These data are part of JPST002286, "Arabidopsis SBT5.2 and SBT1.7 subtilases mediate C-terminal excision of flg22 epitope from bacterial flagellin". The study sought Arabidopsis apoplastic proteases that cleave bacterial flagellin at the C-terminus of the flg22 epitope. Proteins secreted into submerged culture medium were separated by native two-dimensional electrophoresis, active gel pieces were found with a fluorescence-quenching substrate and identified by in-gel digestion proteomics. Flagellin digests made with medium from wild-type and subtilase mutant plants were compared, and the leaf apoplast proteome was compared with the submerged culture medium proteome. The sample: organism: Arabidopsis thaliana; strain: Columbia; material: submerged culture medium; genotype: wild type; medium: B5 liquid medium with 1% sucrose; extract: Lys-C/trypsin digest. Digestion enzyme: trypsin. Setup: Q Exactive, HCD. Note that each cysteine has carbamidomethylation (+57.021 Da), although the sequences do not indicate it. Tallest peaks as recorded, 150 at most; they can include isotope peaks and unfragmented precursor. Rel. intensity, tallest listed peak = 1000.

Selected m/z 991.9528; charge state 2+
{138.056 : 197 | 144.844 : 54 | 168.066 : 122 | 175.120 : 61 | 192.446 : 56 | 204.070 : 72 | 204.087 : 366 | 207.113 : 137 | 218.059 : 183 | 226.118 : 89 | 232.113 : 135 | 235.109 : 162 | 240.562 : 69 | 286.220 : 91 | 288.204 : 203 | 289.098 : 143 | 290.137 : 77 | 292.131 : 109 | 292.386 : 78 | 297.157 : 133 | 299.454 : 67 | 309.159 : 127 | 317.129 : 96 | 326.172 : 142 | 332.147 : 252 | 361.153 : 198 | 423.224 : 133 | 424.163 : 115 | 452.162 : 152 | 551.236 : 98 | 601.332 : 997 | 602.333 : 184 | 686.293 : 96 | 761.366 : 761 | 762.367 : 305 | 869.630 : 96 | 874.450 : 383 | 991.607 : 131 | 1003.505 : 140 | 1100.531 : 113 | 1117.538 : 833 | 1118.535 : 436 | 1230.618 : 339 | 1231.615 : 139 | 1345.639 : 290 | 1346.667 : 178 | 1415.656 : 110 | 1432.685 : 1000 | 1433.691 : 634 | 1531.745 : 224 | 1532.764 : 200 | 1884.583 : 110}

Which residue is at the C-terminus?
Arginine (R)

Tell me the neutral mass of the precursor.
From (m/z − 1.00728) × 2 we get 1981.891 Da.

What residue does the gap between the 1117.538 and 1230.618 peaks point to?
For a gap of 113.080, the match is leucine or isoleucine (L/I), with residue mass 113.084.

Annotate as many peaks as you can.
175.120 = y1 +R | 288.204 = y2 +L | 601.332 = y5 +PSE | 761.366 = y6 +C | 874.450 = y7 +I | 1003.505 = y8 +E | 1117.538 = y9 +N | 1230.618 = y10 +I | 1345.639 = y11 +D | 1432.685 = y12 +S | 1531.745 = y13 +V | 235.109 = b2 +YA | 292.131 = b3 +G | 452.162 = b4 +C | 551.236 = b5 +V | 1415.656 = y12-NH3 | 207.113 = a2 | 218.059 = GC internal | 289.098 = AGC internal | 317.129 = GCV internal | 602.333 = y5 isotope | 762.367 = y6 isotope | 1118.535 = y9 isotope | 1231.615 = y10 isotope | 1433.691 = y12 isotope

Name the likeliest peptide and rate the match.
- YAGCVSDINEICPSELR (99%)

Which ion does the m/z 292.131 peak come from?
At m/z 292.131: b3, corresponding to the first 3 residues (YAG), charge 1+.

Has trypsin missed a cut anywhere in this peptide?
No missed sites.